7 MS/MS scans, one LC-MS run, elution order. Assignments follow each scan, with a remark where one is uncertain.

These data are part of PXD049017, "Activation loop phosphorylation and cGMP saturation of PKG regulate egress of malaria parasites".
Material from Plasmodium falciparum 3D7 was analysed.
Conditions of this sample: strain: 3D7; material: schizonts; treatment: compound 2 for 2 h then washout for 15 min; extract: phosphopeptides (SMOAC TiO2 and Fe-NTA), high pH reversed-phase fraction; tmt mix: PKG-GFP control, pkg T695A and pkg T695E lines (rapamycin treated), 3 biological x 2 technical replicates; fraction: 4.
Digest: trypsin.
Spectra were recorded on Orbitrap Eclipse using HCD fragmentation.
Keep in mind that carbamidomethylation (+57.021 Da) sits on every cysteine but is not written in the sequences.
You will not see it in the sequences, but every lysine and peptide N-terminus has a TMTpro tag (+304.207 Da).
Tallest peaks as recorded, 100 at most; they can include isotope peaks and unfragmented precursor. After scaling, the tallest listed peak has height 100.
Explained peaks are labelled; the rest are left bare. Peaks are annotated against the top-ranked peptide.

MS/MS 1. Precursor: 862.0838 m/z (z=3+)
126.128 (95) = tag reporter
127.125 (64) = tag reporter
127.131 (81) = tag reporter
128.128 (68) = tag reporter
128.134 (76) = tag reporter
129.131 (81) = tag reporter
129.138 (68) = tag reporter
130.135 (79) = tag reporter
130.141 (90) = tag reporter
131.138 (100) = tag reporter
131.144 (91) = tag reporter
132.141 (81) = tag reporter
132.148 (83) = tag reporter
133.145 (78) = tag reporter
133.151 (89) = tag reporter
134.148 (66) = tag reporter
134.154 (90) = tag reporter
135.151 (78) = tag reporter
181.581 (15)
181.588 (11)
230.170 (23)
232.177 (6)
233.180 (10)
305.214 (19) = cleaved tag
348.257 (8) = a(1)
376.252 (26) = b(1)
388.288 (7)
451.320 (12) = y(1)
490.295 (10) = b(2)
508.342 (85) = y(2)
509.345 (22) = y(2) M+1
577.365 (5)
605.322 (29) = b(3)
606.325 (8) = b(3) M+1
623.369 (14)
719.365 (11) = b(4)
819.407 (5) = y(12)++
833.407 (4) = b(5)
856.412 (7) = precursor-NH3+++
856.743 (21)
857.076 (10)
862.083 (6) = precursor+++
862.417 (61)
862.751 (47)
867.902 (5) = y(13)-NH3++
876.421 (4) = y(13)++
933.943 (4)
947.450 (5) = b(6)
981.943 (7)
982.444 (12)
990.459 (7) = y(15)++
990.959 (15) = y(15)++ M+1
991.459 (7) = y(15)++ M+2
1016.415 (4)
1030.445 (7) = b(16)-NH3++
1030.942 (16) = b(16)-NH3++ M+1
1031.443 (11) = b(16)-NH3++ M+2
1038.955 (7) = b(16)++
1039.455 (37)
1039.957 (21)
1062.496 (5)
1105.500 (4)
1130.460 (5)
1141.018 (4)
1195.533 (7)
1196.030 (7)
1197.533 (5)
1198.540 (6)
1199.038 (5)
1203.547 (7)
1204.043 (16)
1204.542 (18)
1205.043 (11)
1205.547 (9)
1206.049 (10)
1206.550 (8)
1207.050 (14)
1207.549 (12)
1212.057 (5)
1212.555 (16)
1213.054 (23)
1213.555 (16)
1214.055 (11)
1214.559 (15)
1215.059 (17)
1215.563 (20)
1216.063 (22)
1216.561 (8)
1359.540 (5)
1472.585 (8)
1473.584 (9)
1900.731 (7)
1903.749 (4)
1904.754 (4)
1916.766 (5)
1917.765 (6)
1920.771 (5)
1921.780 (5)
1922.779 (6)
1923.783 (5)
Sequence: ANDNNNNSSNNNRN[+0.9840]NNGK
Estimated confidence: 55%
Close rivals: ANDNNNNSSNNNRNNN[+0.9840]GK (confidence 30%); ANDNNNNSSNNN[+0.9840]RNNNGK (confidence 5%)

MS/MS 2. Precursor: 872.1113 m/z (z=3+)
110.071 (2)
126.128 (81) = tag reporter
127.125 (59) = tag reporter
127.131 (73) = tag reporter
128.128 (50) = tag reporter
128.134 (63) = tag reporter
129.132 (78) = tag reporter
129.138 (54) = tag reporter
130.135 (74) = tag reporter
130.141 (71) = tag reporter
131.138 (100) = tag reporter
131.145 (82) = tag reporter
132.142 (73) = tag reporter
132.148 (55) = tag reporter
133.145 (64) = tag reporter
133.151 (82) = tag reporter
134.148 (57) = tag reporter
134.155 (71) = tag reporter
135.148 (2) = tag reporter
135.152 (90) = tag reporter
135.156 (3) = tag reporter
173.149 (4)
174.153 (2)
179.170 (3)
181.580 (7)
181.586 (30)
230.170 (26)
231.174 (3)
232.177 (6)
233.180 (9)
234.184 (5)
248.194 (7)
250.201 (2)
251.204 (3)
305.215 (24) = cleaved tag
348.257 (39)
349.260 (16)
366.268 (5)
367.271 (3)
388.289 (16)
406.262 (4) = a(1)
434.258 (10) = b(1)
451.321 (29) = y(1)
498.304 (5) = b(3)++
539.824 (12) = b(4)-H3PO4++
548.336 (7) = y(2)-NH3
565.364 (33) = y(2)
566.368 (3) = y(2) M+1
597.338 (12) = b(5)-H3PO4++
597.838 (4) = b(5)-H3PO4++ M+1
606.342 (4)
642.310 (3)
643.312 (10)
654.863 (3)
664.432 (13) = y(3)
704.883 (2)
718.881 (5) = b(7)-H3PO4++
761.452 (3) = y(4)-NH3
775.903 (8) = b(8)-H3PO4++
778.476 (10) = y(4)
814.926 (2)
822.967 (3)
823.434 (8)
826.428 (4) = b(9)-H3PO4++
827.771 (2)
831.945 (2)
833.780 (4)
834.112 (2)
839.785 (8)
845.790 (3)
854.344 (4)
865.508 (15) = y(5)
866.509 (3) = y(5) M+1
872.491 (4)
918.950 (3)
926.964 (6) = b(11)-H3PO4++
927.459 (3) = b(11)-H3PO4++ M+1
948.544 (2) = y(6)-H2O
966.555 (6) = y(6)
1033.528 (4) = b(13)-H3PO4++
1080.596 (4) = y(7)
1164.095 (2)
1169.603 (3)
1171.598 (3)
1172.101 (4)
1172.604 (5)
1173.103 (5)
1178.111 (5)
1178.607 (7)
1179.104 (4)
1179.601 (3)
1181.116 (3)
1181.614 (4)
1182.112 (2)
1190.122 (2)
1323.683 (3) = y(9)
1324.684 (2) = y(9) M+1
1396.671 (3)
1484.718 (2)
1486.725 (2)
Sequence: EKET[+79.9663]N[+0.9840]NENTSNVNK
Estimated confidence: 90%
Close rivals: none

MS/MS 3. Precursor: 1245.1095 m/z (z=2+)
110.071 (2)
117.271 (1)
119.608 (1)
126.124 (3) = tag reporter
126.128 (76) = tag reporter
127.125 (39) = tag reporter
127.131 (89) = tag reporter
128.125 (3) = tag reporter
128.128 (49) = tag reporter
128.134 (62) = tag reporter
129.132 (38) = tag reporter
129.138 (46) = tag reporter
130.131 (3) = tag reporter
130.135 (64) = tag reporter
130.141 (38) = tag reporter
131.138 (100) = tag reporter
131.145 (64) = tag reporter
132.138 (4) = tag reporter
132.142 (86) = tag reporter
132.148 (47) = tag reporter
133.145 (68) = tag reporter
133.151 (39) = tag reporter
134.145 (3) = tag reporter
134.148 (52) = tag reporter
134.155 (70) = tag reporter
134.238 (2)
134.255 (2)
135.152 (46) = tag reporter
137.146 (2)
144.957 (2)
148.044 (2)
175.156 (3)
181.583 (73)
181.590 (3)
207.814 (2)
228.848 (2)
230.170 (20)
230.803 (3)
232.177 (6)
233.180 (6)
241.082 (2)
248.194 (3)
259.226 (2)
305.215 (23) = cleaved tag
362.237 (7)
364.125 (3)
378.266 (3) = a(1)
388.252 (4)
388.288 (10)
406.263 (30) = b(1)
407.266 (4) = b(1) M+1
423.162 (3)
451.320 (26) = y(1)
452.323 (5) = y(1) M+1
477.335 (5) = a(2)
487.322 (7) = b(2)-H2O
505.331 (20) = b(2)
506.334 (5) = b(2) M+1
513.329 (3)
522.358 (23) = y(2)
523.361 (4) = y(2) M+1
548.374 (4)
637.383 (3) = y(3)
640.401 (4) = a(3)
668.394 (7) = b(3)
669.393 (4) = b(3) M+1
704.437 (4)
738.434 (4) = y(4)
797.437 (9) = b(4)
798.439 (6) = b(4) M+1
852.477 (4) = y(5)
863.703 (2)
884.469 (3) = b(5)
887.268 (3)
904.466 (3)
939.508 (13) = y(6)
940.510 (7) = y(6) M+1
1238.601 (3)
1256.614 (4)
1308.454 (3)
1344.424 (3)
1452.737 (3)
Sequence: TVYESQNET[+79.9663]ISNTDAK at M+1
Estimated confidence: 80%
Close rivals: TVYES[+79.9663]QNETISNTDAK at M+1 (confidence 10%)

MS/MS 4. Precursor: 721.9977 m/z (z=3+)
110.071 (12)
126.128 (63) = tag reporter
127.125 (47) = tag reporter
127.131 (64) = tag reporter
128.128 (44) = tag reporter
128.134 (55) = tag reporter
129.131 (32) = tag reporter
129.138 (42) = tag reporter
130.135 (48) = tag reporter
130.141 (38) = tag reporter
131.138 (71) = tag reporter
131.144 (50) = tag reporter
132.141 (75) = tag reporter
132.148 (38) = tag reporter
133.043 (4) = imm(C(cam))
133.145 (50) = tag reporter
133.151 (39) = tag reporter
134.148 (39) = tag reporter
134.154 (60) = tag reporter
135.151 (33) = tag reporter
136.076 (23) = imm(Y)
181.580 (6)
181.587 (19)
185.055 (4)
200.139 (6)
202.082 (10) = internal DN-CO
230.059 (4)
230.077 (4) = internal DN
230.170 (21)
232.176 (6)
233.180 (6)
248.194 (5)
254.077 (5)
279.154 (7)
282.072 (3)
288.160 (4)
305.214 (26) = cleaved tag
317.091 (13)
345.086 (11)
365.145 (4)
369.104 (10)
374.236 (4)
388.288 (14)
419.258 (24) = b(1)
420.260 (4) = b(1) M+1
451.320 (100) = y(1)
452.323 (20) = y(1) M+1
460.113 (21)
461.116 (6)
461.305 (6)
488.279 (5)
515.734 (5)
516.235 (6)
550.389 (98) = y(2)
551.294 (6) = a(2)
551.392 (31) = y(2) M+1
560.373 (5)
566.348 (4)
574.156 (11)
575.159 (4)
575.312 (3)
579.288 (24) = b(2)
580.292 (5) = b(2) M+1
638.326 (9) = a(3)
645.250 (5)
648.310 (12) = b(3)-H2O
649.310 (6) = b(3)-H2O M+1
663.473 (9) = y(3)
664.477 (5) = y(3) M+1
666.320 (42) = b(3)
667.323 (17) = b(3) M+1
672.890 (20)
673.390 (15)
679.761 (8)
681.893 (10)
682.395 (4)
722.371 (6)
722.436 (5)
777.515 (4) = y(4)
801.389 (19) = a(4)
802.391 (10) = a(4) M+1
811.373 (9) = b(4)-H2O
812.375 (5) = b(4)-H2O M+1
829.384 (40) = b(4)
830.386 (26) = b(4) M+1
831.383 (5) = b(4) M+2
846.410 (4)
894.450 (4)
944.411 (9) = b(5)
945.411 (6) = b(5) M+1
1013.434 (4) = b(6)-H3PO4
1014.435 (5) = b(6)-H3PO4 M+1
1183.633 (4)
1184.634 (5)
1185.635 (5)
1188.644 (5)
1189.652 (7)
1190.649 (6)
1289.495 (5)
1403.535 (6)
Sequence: NCSYDS[+79.9663]CDNIVK at M+1
Estimated confidence: 99%
Close rivals: none

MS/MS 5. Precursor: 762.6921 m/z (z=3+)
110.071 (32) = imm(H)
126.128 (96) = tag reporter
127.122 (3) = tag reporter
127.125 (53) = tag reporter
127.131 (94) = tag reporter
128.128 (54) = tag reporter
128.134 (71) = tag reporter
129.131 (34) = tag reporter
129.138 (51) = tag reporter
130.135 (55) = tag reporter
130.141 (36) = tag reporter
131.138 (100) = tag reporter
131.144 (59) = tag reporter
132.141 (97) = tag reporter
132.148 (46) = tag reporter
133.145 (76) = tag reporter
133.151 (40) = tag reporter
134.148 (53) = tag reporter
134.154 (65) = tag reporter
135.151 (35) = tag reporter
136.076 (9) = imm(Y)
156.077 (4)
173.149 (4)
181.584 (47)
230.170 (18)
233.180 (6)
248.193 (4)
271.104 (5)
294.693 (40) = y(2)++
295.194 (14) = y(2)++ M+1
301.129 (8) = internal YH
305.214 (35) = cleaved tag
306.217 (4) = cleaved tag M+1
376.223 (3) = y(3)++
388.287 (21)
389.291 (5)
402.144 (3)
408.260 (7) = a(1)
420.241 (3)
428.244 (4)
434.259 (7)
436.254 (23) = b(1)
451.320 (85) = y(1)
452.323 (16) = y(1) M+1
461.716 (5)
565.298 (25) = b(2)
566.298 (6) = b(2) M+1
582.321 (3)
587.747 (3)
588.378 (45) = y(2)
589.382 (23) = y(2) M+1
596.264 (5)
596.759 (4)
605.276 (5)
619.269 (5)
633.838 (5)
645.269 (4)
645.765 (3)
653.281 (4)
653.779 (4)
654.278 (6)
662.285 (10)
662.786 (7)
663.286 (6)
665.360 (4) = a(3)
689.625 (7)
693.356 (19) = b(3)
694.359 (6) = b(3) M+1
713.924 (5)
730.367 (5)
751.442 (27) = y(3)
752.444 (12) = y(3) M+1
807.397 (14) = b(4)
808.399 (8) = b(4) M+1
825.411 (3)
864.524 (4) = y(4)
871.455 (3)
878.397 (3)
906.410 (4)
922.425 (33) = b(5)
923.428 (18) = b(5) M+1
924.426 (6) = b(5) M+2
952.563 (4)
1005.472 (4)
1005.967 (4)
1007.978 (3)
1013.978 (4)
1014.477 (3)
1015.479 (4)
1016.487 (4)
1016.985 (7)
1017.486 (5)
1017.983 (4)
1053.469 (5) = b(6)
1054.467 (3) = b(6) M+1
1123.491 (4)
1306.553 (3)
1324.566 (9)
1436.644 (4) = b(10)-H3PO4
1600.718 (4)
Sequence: MEQNDMSNS[+79.9663]LYHK at M+1
Estimated confidence: 55%
Close rivals: MEQNDMS[+79.9663]NSLYHK at M+1 (confidence 45%)

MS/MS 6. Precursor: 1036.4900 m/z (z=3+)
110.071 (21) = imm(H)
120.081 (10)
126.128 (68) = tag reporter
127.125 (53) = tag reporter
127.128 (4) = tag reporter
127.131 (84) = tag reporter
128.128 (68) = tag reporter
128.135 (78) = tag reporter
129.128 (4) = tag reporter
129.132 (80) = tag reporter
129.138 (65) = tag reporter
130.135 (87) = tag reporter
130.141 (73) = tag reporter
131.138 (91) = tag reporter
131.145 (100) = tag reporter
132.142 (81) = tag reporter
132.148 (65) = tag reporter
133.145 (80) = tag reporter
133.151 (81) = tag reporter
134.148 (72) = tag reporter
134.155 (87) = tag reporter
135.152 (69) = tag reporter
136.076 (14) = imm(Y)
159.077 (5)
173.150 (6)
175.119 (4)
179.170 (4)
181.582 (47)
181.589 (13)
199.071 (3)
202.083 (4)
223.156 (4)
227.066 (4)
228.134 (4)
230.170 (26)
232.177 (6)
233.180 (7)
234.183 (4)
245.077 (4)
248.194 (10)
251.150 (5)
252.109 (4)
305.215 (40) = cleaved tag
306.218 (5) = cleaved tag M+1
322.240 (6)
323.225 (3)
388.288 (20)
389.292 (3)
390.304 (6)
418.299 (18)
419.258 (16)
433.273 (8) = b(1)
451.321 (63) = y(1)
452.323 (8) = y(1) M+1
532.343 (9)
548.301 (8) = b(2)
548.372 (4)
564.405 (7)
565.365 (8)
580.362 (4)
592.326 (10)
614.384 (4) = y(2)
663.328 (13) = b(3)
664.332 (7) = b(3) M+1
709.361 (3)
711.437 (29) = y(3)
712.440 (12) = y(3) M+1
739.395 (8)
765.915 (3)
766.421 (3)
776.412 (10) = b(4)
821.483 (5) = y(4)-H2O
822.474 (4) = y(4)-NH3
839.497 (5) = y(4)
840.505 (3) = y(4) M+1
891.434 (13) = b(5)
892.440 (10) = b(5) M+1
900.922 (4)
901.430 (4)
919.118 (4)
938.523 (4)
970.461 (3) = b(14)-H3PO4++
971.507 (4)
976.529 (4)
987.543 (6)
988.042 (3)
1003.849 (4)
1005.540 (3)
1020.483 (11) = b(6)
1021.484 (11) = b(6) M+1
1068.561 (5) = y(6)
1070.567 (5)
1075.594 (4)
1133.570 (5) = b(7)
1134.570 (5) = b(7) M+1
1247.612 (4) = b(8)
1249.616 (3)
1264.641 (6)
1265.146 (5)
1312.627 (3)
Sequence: QDDIDEINS[+79.9663]VCNHLNDQPYK at M+2
Estimated confidence: 98%
Close rivals: none

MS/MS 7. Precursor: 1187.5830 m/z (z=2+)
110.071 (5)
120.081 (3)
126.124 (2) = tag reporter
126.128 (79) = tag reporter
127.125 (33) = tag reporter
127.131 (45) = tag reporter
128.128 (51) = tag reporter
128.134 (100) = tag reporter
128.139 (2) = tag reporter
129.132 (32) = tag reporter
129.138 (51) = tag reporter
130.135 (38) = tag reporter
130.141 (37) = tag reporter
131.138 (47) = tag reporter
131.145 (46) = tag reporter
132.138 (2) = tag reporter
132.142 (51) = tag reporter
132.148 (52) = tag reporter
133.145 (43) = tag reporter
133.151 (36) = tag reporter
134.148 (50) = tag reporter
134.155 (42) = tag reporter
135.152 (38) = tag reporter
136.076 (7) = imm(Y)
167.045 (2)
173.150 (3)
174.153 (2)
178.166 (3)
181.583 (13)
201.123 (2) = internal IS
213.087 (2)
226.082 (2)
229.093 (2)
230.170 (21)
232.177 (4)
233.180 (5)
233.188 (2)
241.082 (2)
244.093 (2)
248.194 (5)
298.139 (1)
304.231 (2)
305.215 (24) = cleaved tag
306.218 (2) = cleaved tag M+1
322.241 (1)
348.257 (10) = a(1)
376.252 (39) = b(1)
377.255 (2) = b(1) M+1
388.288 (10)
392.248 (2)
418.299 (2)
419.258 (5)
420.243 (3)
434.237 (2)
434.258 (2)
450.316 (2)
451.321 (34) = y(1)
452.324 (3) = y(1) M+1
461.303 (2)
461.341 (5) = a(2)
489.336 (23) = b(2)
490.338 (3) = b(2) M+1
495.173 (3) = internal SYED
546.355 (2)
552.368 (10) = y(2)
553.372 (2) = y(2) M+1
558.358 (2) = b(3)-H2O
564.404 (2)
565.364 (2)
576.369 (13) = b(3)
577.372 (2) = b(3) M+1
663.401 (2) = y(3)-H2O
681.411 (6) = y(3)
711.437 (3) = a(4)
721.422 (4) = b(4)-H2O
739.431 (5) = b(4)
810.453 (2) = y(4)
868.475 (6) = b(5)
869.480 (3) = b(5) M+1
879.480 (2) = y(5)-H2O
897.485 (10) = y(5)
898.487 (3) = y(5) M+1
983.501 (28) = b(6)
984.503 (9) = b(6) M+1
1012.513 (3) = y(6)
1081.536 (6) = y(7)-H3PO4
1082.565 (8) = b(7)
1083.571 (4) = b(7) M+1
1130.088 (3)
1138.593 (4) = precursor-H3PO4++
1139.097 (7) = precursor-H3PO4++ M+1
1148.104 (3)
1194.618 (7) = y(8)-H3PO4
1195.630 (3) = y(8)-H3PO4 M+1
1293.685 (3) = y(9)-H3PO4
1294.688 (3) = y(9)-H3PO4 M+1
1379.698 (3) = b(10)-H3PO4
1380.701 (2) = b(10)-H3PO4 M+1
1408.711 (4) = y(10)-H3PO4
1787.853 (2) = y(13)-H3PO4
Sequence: AISYEDVLS[+79.9663]DSEETK
Estimated confidence: 99%
Close rivals: none